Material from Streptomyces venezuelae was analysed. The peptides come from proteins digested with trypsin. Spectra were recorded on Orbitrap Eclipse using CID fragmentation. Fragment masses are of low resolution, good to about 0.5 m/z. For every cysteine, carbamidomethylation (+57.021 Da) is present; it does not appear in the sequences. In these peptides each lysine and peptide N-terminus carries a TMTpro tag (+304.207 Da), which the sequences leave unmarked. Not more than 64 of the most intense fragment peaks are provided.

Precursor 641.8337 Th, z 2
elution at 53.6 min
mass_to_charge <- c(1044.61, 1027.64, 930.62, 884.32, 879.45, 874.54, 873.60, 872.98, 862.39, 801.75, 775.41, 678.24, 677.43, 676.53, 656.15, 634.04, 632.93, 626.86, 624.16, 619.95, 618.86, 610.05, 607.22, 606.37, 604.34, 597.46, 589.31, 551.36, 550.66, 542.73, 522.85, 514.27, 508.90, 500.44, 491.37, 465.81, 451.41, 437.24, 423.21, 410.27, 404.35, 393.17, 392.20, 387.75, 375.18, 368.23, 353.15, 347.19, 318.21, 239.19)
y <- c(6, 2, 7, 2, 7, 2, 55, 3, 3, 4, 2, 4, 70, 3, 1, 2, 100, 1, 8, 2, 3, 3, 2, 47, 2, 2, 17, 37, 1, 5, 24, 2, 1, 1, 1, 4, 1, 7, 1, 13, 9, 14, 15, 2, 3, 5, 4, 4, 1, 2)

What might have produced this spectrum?
1) VSGEPVGNGY (0.99)

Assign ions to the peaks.
y2 239.19
y3 353.15
y4 410.27
y6 606.37
y9 879.45
b1 404.35
b4 677.43
b6 873.60
b7 930.62
b8 1044.61
y4-H2O 392.20
y6-NH3 589.31
y9-NH3 862.39
b8-NH3 1027.64
precursor-H2O^2+ 632.93
y6 isotope 607.22
b4 isotope 678.24
b6 isotope 874.54

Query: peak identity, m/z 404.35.
The peak at m/z 404.35 is assigned to b1, which represents the first residue (V), charge 1+.

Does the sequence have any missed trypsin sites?
Count: 0.